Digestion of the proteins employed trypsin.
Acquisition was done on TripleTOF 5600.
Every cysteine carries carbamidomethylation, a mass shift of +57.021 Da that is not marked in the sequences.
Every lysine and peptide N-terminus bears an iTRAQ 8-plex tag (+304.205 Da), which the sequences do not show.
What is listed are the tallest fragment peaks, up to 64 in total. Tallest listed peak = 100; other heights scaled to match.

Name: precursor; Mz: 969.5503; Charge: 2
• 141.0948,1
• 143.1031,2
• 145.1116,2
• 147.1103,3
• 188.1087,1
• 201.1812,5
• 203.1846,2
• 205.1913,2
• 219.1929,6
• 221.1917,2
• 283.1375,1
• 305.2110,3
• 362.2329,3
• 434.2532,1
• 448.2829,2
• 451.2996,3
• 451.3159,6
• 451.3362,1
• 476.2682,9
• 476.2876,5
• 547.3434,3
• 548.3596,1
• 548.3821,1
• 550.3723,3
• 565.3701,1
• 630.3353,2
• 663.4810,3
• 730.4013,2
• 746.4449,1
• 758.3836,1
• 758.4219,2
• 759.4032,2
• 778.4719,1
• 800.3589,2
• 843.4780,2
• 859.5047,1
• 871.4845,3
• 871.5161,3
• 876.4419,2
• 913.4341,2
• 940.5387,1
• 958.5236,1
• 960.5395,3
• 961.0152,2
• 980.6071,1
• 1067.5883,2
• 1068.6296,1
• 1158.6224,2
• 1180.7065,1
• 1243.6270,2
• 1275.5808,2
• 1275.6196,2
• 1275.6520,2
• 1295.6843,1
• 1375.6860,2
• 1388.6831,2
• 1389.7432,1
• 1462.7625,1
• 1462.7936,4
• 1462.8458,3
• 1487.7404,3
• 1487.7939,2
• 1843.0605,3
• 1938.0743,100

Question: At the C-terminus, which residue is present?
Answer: K, lysine.

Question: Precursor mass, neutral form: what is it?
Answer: Neutral mass: 1937.086 Da; formula: (m/z − 1.00728) × 2.

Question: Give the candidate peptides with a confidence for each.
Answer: GNPGQISMADIVK
Estimated confidence: near certain, 99%

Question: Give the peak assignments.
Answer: 476.2682 b2, 451.3159 y1, 362.2329 b1, 1462.8458 y11, 663.4810 y3, 960.5395 p-H2O(2+), 871.4845 b6, 305.2110 whole tag, 1275.6196 b10, 448.2829 a2, 1067.5883 y7, 758.4219 b5, 1487.7939 b12, 958.5236 b7, 1180.7065 y8

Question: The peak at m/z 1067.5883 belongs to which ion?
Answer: m/z 1067.5883 corresponds to y7, i.e. the last 7 residues (SMADIVK), charge 1+.

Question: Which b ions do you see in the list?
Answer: b1, b2, b5, b6, b7, b10 and b12.